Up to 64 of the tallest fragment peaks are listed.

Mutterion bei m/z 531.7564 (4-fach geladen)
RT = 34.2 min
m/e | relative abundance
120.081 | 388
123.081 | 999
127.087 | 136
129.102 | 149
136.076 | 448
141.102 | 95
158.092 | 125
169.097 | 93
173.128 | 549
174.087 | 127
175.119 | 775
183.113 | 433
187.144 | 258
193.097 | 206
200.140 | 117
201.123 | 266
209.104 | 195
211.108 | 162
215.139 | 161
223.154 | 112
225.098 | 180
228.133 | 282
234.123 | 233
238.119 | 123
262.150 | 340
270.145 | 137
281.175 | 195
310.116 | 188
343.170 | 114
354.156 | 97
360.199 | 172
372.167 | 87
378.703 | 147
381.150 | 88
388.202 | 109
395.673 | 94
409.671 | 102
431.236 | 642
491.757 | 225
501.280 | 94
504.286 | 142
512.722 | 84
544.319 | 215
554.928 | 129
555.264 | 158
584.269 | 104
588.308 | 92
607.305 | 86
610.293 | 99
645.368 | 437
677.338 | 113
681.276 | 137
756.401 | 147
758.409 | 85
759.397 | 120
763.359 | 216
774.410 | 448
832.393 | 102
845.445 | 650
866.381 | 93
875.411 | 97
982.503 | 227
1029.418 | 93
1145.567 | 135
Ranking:
#1 LNFSHGDHAYHAETIANAR (99%)
Mods: none; Chemical formula: C92H134N30O29; Matched intensity: 57%; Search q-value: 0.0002; Species: Salpingoeca rosetta
Fragment assignments: y1 175.12, y3 360.20, y4 431.24, y5 544.32, y6 645.37, y7 774.41, y8 845.45, y9 982.50, y9^2 491.76, y10 1145.57, y12^2 677.34, y14^2 763.36, y15^3 554.93, y16^2 875.41, b2 228.13, y1-NH3 158.09, y3-NH3 343.17, y7-H2O 756.40, y7-H2O^2 378.70, b2-NH3 211.11, a2 200.14, internal TI-CO 187.14, internal HA 209.10, internal TI 215.14, internal SH 225.10, internal HGD 310.12, internal FSH-H2O 354.16, internal FSH 372.17, internal GDHA 381.15, Imm-F 120.08, Imm-Y 136.08, y15^3+i 555.26

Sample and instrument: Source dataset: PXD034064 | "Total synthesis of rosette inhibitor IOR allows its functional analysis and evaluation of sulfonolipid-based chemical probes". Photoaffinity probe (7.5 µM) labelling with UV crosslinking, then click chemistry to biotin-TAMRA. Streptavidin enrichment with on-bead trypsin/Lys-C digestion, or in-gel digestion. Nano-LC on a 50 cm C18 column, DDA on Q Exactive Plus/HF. Proteins were proteolysed with trypsin.